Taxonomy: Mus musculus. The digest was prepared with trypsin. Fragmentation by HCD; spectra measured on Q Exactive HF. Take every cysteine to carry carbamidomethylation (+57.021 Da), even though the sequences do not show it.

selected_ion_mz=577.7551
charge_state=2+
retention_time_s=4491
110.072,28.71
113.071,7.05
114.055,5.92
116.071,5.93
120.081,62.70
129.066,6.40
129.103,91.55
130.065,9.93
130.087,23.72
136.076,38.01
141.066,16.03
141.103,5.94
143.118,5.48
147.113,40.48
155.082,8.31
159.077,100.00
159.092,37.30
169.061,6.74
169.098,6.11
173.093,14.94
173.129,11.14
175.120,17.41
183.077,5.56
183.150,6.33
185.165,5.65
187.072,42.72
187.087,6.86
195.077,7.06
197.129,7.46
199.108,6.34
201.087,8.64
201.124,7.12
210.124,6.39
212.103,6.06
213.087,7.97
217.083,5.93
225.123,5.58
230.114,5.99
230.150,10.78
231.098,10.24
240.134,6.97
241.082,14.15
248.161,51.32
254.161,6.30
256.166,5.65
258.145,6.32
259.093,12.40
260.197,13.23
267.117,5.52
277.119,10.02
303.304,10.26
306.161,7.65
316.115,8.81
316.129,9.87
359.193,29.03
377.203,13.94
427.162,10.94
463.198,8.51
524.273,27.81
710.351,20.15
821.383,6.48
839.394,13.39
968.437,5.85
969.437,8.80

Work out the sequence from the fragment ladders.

The precursor ion at m/z 577.7551 carries charge 2+, so its neutral mass is 1153.496 Da.

y-ion series, C-terminus onward, starting at 19.018 (water plus a proton):
y1 147.113: +128.095 = K
y2 248.161: +101.048 = T
y3 377.203: +129.042 = a mass that would fit E
y4 524.273: +147.070 = F
y5 710.351: +186.078 = W
y6 839.394: +129.043 = E
y7 968.437: +129.043 = E
Remaining mass between the last y ion and MH+: 186.07 = a gap (could be W, or A + D, or E + G, in either order)

Reading from the N-terminal end, the b series starts at a proton (1.007):
b 187.072: +186.065 = a gap (could be W, or A + D, or E + G, in either order)
b 316.115: +129.043 = E

That gives (186.065 Da)EEWF(129.042 Da)TK; these steps do not settle the rest.

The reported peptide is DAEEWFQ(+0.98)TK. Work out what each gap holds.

186.065 = DA (calculated 186.064)
129.042 = Q(+0.98) (calculated 129.043)
Its calculated mass is 1153.493 Da, and the precursor gives 1153.496.

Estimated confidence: 0.99
Explained peaks: Imm-F = 120.081; y1-H2O = 129.103; y1-NH3 = 130.087; y1 = 147.113; a2 = 159.077; Imm-W = 159.092; b2-H2O = 169.061; int. AE-CO = 173.093; int. AE-H2O = 183.077; b2 = 187.072; int. AE = 201.087; int. Q(+0.98)T-H2O = 213.087; y2-H2O = 230.150; int. Q(+0.98)T = 231.098; int. EE-H2O = 241.082; y2 = 248.161; int. EE = 259.093; int. FQ(+0.98) = 277.119; b3 = 316.115; int. EW = 316.129; y3-H2O = 359.193; y3 = 377.203; int. EWF = 463.198; y4 = 524.273; y5 = 710.351; y6-H2O = 821.383; y6 = 839.394; y7 = 968.437